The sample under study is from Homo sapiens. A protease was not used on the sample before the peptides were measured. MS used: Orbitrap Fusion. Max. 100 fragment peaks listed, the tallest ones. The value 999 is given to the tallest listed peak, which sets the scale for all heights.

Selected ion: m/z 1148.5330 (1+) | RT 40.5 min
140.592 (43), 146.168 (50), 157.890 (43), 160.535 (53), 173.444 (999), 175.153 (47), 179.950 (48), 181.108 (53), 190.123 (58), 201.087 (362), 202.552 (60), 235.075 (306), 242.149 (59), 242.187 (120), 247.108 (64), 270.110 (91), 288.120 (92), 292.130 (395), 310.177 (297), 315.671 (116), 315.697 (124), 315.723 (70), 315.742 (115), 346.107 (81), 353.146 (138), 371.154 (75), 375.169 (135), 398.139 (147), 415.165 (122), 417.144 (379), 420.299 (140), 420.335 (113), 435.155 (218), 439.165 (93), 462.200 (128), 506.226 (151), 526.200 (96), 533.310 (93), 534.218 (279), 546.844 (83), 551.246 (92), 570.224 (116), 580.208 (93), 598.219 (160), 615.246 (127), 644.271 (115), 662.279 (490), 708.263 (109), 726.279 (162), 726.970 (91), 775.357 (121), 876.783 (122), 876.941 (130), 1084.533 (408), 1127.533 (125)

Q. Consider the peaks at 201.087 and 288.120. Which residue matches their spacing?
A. The spacing of 87.033 matches serine (S), whose residue mass is 87.032.

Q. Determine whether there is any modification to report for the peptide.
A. Yes, the peptide carries oxidation on M4.

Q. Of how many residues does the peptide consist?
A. Number of residues: 9.

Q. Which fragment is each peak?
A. b6-CH4SO+ 662.279 | precursor-CH4SO+ 1084.533 | b4-H2O+ 417.144 | b2+ 201.087 | y2+ 310.177 | b5-CH4SO+ 534.218 | b4+ 435.155 | b6+ 726.279 | b5+ 598.219 | internal SM(ox)Y 398.139 | a5+ 570.224 | b6-H2O+ 708.263 | internal SM(ox)YQ 526.200 | y4-H2O+ 533.310 | b5-H2O+ 580.208 | internal M(ox)YQ 439.165 | b3+ 288.120 | b4-CH4SO+ 371.154

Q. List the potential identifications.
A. AESM(ox)YQIKY 99%